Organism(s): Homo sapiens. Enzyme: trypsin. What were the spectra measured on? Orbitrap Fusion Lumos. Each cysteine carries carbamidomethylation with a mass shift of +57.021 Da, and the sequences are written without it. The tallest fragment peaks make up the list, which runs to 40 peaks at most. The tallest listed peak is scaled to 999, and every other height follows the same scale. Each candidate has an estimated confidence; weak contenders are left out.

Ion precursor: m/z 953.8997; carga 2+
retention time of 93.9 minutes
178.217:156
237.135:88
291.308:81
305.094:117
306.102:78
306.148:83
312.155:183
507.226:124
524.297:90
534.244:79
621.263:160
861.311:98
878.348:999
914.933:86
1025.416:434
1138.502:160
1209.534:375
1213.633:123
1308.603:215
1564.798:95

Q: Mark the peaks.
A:
* 507.226 = y4
* 621.263 = y5 +N
* 878.348 = y7 +PC
* 1025.416 = y8 +F
* 1138.502 = y9 +L
* 1209.534 = y10 +A
* 1308.603 = y11 +V
* 305.094 = b3 +GCS
* 861.311 = y7-NH3

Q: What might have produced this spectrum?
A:
1. GCSMYVALFPCNECAK (secure)

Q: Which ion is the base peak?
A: At m/z 878.348: y7, corresponding to the last 7 residues (PCNECAK), charge 1+.

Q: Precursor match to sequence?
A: The calculated m/z comes out at 953.9014, for an error of -1.7 ppm.

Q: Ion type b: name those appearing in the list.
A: b3.

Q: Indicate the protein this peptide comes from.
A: Deoxycytidylate deaminase (DCTD, P32321), residues 100 to 115.